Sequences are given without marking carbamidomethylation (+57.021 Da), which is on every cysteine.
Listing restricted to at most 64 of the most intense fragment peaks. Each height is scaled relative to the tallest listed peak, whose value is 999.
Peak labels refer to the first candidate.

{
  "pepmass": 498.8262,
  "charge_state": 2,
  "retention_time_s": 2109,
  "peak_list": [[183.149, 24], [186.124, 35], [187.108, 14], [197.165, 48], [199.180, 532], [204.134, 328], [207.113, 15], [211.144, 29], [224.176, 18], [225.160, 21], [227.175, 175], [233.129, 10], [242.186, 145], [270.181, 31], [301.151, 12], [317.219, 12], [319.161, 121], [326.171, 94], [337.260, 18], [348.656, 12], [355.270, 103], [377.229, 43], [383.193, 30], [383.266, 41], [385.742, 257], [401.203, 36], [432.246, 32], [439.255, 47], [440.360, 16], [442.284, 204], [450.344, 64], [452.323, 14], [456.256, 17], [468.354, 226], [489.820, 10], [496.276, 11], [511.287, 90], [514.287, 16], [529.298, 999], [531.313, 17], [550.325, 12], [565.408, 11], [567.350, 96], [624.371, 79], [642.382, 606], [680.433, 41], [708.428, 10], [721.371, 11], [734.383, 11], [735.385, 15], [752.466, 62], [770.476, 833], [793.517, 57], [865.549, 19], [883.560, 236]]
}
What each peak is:
204.13 → y2
319.16 → y3
432.25 → y4
529.30 → y5
642.38 → y6
770.48 → y7
385.74 → y7²⁺
883.56 → y8
442.28 → y8²⁺
227.18 → b2
355.27 → b3
468.35 → b4
565.41 → b5
793.52 → b7
186.12 → y2-H2O
187.11 → y2-NH3
301.15 → y3-H2O
511.29 → y5-H2O
624.37 → y6-H2O
752.47 → y7-H2O
377.23 → y7-NH3²⁺
865.55 → y8-H2O
337.26 → b3-H2O
450.34 → b4-H2O
199.18 → a2
440.36 → a4
489.82 → prec-H2O²⁺
183.15 → internal-LP-CO
211.14 → internal-LP
242.19 → internal-LK
326.17 → internal-PLD
383.19 → internal-PLDG
439.26 → internal-LPLD
452.32 → internal-LKLP
Suggested sequence: ILKLPLDGK
Reliability: 99%
Mass error: -0.1 ppm
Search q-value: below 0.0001
Protein's organism: Chaetomium thermophilum
Observed mass: 995.638 Da
Residues the ladder does not order: G8-K9

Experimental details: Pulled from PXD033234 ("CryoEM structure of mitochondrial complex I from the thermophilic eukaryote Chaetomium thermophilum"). Sample from Thermochaetoides thermophila. Conditions of this sample: material: purified mitochondrial complex I. Digestion: trypsin. Mass spectrometer Orbitrap Fusion Lumos, fragmentation HCD.